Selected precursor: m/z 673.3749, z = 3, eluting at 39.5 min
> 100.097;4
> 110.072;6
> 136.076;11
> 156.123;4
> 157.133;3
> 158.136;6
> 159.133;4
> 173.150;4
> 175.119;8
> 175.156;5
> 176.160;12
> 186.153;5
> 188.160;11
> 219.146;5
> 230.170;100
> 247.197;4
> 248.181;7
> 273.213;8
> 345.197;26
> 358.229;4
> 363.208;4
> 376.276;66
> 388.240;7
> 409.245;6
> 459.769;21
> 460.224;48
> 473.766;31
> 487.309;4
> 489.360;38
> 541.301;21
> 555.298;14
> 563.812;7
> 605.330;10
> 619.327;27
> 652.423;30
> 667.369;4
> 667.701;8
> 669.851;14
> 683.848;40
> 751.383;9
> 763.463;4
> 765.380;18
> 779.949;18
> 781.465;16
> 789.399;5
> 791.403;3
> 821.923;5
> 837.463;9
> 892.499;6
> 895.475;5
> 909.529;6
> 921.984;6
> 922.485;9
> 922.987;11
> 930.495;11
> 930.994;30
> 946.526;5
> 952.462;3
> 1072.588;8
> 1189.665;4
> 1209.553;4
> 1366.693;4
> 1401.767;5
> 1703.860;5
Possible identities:
1) [+229.1629]-DDK[+229.1629]EYQEYLK[+229.1629] (confidence 0.99)
PTMs: a TMT 6/10/11-plex tag on the N-terminus, a TMT 6/10/11-plex tag on K3 and a TMT 6/10/11-plex tag on K10
Elemental formula: C83[13C]12H147N16[15N]3O28
Calculated monoisotopic mass: 2017.0977 Da
Precursor mass error: +2.6 ppm
Source protein: RNA guanine-N7 methyltransferase activating subunit (Ramac, Q9CQY2)
Protein positions: 22-31
Fragment matches: 136.076 [Y immonium] | 230.170 [intact tag] | 345.197 [b1+] | 376.276 [y1+] | 409.245 [b3++] | 460.224 [b2+] | 473.766 [b4++] | 487.309 [internal K[+229.1629]E] | 489.360 [y2+] | 555.298 [b5++] | 619.327 [b6++] | 652.423 [y3+] | 667.369 [prec-H2O+++] | 667.701 [prec-NH3+++] | 683.848 [b7++] | 763.463 [y4-H2O+] | 765.380 [b8++] | 779.949 [y8++] | 781.465 [y4+] | 821.923 [b9++] | 837.463 [y9++] | 892.499 [y5-NH3+] | 909.529 [y5+] | 946.526 [b4+] | 1072.588 [y6+] | 1366.693 [b7+]

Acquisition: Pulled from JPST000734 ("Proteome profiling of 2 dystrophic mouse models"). Sample organism: Mus musculus. Experimental condition: strain: C57BL/6 background; material: tibialis anterior muscle; health: mixed: healthy and Duchenne muscular dystrophy models; time: 16 weeks of age; multiplexed genotypes: wild type, mdx, mdx52 (3 mice each); fraction: IEF fraction 35. The digestion used trypsin. MS2 spectra: HCD, acquired on Q Exactive.